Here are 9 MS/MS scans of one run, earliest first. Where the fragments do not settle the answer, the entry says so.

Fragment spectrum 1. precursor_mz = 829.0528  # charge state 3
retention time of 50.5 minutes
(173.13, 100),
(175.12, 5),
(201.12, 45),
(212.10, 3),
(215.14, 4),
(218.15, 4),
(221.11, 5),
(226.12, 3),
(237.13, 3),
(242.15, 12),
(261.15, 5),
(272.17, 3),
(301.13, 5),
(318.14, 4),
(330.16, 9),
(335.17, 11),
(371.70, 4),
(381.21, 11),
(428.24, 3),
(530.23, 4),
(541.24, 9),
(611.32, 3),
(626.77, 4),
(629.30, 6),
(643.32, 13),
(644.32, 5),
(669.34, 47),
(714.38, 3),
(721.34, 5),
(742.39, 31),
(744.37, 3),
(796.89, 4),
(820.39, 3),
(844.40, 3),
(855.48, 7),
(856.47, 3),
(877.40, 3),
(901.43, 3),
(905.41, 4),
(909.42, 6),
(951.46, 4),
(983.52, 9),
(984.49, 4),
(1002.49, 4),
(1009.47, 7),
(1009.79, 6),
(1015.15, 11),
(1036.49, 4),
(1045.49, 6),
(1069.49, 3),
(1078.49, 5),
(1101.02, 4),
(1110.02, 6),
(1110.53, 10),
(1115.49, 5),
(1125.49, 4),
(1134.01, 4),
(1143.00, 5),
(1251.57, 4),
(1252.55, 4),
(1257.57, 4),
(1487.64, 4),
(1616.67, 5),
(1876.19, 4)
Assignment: SLESTTLTEKEGEIYC(+31.99)KGCYAK - unlikely
Observed mass: 2484.137 Da
Fragment ions: 173.13 -> a2, 201.12 -> b2, 215.14 -> internal TL, 218.15 -> y2, 330.16 -> b3, 335.17 -> y6++, 381.21 -> y3, 541.24 -> y5, 669.34 -> y6, 877.40 -> y15++, 1069.49 -> y19-H2O++, 1078.49 -> y19++, 1125.49 -> b20-H2O++, 1134.01 -> y20-H2O++, 1143.00 -> y20++

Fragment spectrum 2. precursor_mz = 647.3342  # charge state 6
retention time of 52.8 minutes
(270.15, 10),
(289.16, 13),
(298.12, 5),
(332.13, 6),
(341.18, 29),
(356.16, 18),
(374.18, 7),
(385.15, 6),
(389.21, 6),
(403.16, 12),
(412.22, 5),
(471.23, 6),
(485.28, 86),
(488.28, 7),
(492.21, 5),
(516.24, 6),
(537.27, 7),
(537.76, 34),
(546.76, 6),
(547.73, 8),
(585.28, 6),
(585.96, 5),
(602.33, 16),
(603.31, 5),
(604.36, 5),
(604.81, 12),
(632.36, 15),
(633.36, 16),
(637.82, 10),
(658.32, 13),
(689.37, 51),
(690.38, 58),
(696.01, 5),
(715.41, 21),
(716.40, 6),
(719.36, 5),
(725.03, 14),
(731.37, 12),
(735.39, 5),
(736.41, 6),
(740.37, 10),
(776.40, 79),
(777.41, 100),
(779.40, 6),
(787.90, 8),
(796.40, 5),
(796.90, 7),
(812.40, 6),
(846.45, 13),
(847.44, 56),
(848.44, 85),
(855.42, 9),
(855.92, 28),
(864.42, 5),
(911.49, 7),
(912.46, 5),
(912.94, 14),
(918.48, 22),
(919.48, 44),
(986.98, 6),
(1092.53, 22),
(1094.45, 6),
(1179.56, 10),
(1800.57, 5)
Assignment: YLHQNRVPAEPSSLLSLSASHNQLSHTDLELHQR via the M+1 peak - probable
Cleavages seen: 9 of 33 | Observed mass: 3877.962 Da (M+1 peak)
Fragment ions: 604.81 -> b10++, 658.32 -> y17+++, 696.01 -> y18+++, 725.03 -> y19+++, 731.37 -> b13-H2O++, 740.37 -> b13++, 776.40 -> precursor^5, 787.90 -> b14-H2O++, 796.90 -> b14++, 812.40 -> b6, 855.42 -> y14-H2O++, 855.92 -> y14-NH3++, 864.42 -> y14++, 911.49 -> b7, 986.98 -> y17++

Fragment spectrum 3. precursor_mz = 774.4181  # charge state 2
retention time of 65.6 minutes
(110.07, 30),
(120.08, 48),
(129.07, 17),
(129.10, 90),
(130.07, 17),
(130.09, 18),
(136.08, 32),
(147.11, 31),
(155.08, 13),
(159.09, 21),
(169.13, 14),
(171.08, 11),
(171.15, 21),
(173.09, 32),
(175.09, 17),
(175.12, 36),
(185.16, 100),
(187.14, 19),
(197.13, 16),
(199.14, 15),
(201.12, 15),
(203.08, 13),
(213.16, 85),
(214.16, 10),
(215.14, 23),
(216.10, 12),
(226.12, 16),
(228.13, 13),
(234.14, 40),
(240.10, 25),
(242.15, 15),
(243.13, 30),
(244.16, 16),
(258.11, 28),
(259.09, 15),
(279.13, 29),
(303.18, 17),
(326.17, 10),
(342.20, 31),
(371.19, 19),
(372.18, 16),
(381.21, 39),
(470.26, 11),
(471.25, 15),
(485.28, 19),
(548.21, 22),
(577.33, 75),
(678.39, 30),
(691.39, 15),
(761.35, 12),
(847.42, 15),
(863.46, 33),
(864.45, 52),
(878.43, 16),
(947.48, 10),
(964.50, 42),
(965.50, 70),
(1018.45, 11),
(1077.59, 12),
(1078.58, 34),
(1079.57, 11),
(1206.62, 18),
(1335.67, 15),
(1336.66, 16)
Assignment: VLEQLTGQ(+0.98)TPVFSK - probable / VLEQ(+0.98)LTGQTPVFSK - unlikely
Cleavages seen: 10 of 13 | Observed mass: 1546.822 Da
Fragment ions (top candidate): 120.08 -> Imm-F, 129.10 -> y1-H2O, 130.09 -> y1-NH3, 147.11 -> y1, 169.13 -> internal PV-CO, 185.16 -> a2, 187.14 -> internal LT-CO, 197.13 -> internal PV, 213.16 -> b2, 215.14 -> internal LT, 234.14 -> y2, 240.10 -> internal EQ-H2O, 242.15 -> internal QL, 243.13 -> internal LE, 258.11 -> internal EQ, 342.20 -> b3, 371.19 -> internal LEQ, 381.21 -> y3, 470.26 -> b4, 577.33 -> y5, 678.39 -> y6, 847.42 -> y8-NH3, 864.45 -> y8, 947.48 -> y9-H2O, 965.50 -> y9, 1078.58 -> y10, 1335.67 -> y12

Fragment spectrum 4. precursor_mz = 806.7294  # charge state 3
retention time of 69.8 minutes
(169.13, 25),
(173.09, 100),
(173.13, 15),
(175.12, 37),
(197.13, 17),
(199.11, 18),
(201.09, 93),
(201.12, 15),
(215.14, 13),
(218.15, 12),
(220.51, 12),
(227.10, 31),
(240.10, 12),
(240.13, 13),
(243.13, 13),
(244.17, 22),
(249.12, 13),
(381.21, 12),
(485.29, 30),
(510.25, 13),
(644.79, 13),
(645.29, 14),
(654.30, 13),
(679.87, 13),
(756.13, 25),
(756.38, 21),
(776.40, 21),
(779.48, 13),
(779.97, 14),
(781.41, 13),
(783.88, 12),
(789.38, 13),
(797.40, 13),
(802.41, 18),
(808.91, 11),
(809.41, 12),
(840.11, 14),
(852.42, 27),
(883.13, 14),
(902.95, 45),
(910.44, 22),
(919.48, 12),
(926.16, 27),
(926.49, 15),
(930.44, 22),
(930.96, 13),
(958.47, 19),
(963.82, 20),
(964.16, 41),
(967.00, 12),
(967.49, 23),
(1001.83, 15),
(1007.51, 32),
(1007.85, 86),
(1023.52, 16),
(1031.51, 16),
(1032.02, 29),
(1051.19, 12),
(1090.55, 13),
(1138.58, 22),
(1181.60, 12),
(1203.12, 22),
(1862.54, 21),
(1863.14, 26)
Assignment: QQIQHHSTFESALESLAEFSK via the M+1 peak - probable
Cleavages seen: 6 of 20 | Observed mass: 2417.166 Da (M+1 peak)
Fragment ions: 240.10 -> b2-NH3, 381.21 -> y3, 510.25 -> y4, 781.41 -> y7, 910.44 -> y8, 1023.52 -> y9, 1181.60 -> y11

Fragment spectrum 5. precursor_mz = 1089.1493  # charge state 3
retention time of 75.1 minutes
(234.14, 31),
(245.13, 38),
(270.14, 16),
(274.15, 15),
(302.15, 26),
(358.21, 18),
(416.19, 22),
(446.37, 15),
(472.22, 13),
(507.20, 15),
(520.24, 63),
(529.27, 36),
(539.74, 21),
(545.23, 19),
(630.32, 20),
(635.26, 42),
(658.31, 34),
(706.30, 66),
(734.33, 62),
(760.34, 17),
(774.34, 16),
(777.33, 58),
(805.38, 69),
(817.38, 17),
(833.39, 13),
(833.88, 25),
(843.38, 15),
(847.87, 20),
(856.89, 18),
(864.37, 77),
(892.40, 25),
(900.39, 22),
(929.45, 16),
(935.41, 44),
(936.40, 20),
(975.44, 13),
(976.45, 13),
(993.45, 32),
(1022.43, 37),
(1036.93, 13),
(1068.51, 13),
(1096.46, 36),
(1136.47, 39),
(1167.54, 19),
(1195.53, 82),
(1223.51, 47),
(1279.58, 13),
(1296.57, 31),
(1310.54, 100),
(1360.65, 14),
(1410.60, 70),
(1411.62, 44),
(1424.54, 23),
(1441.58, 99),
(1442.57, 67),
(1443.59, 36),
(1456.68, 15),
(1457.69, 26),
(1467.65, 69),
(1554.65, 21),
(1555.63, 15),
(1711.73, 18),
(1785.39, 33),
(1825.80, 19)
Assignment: RGSDELFSTCVTNGPFIMSSNSASAAN(+0.98)GNDSK - confident
Cleavages seen: 23 of 31 | Observed mass: 3264.426 Da
Fragment ions: 234.14 -> y2, 245.13 -> internal PF, 302.15 -> internal GPF, 358.21 -> internal PFI, 416.19 -> b4, 520.24 -> y5, 539.74 -> b10-H2O++, 545.23 -> b5, 630.32 -> a6, 635.26 -> y6, 658.31 -> b6, 706.30 -> y7, 734.33 -> b14++, 774.34 -> b15-NH3++, 777.33 -> y8, 805.38 -> b7, 847.87 -> b16-NH3++, 864.37 -> y9, 892.40 -> b8, 935.41 -> y10, 975.44 -> b9-H2O, 976.45 -> b9-NH3, 993.45 -> b9, 1022.43 -> y11, 1096.46 -> b10, 1136.47 -> y12, 1167.54 -> a11, 1195.53 -> b11, 1223.51 -> y13, 1279.58 -> b12-NH3, 1296.57 -> b12, 1310.54 -> y14, 1424.54 -> y15-NH3, 1441.58 -> y15, 1467.65 -> b14, 1554.65 -> y16

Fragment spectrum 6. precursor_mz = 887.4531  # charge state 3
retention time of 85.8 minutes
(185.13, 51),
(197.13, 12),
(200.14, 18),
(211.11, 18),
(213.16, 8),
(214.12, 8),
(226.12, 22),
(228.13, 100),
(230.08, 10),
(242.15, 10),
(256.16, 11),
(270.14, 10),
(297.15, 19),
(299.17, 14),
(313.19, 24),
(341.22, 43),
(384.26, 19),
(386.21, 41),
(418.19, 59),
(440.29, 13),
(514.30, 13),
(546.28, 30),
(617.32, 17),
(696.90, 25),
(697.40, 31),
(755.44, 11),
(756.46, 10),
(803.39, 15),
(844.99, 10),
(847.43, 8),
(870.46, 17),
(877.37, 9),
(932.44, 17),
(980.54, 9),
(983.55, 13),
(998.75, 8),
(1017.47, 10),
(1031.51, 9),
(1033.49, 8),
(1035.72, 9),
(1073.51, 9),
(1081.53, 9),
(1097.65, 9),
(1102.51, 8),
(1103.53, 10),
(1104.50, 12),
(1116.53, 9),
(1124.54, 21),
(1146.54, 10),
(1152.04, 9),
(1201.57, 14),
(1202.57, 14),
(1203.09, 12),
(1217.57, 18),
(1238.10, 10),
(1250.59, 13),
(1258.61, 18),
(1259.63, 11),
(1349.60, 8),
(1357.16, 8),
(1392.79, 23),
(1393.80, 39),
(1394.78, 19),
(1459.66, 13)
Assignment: AIAGVSGFGYDHLILN(+0.98)VEWAKPSTN - confident
Cleavages seen: 12 of 24 | Observed mass: 2659.337 Da
Fragment ions: 185.13 -> b2, 228.13 -> internal AGV, 242.15 -> internal IAG, 256.16 -> b3, 313.19 -> b4, 341.22 -> internal IAGV, 418.19 -> y4, 546.28 -> y5, 617.32 -> y6, 803.39 -> y7, 932.44 -> y8, 1031.51 -> y9, 1081.53 -> y19++, 1116.53 -> y20-NH3++, 1146.54 -> y10, 1203.09 -> y22++, 1259.63 -> y11

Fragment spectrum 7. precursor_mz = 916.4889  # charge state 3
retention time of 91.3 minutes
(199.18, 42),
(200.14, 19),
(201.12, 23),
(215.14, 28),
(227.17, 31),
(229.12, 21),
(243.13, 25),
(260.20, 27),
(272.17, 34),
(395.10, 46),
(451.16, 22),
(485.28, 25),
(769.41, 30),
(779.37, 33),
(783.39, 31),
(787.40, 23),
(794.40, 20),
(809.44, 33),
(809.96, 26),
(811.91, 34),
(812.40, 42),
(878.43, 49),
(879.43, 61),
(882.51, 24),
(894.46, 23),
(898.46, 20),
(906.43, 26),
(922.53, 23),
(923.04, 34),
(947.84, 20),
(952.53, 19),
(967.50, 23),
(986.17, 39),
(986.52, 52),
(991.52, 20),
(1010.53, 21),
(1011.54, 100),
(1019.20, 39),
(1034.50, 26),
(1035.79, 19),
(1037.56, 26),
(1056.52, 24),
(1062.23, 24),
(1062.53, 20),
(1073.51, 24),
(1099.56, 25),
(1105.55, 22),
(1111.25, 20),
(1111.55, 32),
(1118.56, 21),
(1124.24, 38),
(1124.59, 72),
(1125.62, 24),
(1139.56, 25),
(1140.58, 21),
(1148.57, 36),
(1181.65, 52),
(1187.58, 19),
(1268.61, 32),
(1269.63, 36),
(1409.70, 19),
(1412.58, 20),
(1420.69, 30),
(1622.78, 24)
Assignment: LGRDDVLLELGPSIEEDCQKYILK via the M+1 peak - probable
Cleavages seen: 10 of 23 | Observed mass: 2746.445 Da (M+1 peak)
Fragment ions: 260.20 -> y2, 769.41 -> b7, 783.39 -> y13++, 811.91 -> y14++, 812.40 -> y14++ iso1, 882.51 -> b8, 1010.53 -> y8, 1011.54 -> b9, 1037.56 -> y18-NH3++, 1139.56 -> y9, 1181.65 -> b11, 1187.58 -> b21++, 1268.61 -> y10

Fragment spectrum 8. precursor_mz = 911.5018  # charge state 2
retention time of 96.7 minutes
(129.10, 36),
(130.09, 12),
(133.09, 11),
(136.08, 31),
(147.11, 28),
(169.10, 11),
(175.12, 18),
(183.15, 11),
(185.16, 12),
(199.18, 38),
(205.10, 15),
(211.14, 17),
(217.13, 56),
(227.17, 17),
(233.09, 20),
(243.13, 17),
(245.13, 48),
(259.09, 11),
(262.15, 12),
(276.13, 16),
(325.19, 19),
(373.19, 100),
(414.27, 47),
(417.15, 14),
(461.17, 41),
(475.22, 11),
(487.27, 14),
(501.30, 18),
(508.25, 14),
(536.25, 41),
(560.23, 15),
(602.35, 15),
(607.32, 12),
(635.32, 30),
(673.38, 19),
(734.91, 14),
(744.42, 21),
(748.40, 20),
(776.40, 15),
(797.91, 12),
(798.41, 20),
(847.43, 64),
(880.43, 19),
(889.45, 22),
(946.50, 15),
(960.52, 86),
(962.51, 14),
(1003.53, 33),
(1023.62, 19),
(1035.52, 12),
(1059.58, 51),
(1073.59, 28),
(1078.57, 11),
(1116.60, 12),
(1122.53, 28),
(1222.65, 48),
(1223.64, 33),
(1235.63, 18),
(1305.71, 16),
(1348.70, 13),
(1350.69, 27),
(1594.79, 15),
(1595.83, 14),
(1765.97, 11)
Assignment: ILPFQYVLCAATSPAVK via the M+1 peak - confident
Cleavages seen: 12 of 16 | Observed mass: 1820.989 Da (M+1 peak)
Fragment ions: 129.10 -> y1-H2O, 130.09 -> y1-NH3, 136.08 -> Imm-Y, 147.11 -> y1, 199.18 -> a2, 227.17 -> b2, 373.19 -> internal PFQ, 414.27 -> y4, 501.30 -> y5, 536.25 -> internal PFQY, 602.35 -> y6, 635.32 -> internal PFQYV, 673.38 -> y7, 744.42 -> y8, 748.40 -> internal PFQYVL, 797.91 -> y15++, 798.41 -> y15++ iso1, 847.43 -> y9, 960.52 -> y10, 1059.58 -> y11, 1222.65 -> y12, 1350.69 -> y13

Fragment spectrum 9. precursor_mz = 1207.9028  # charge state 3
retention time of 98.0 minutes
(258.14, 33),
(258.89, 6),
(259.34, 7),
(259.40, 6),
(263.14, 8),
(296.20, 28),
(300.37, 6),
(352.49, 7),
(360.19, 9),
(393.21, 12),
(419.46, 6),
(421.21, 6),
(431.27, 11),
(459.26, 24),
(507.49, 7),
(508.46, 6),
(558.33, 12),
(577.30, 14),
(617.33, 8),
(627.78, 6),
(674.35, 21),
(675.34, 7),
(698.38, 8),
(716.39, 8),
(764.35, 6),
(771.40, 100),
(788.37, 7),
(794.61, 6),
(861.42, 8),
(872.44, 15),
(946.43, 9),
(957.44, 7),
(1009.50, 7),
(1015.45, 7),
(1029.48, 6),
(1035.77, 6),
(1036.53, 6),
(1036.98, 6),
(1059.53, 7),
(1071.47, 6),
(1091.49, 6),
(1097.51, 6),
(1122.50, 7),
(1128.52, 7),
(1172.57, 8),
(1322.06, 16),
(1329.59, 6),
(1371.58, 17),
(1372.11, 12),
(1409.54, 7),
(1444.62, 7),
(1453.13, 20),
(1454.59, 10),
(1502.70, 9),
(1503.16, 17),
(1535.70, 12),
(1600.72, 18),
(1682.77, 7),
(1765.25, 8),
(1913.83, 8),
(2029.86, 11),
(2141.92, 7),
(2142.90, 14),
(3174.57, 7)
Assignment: GTVYPVVYVDDSAILDCQFSEFYHTPPPGFEK via the M+1 peak - probable
Cleavages seen: 15 of 31 | Observed mass: 3620.687 Da (M+1 peak)
Fragment ions: 258.14 -> b3, 263.14 -> internal VY, 296.20 -> internal PVV, 360.19 -> internal VYP, 393.21 -> a4, 421.21 -> b4, 459.26 -> internal VYPV, 558.33 -> internal PVVYV, 577.30 -> y5, 617.33 -> b6, 674.35 -> y6, 698.38 -> b7-H2O, 716.39 -> b7, 771.40 -> y7, 872.44 -> y8, 957.44 -> y16++, 1009.50 -> y9, 1071.47 -> y18++, 1172.57 -> y10, 1322.06 -> y23++, 1444.62 -> y25-NH3++, 1453.13 -> y25++, 1502.70 -> y26++, 1535.70 -> y13, 1600.72 -> y28++, 1682.77 -> y14, 1913.83 -> y16, 2141.92 -> y18

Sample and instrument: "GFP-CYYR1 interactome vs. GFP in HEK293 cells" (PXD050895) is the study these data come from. The sample derives from Homo sapiens. Recorded for this sample: strain: HEK293; material: cell lysate; extract: GFP-Trap affinity pull-down. Digest: trypsin. The instrument in this experiment was Q Exactive HF-X; ions were fragmented by HCD.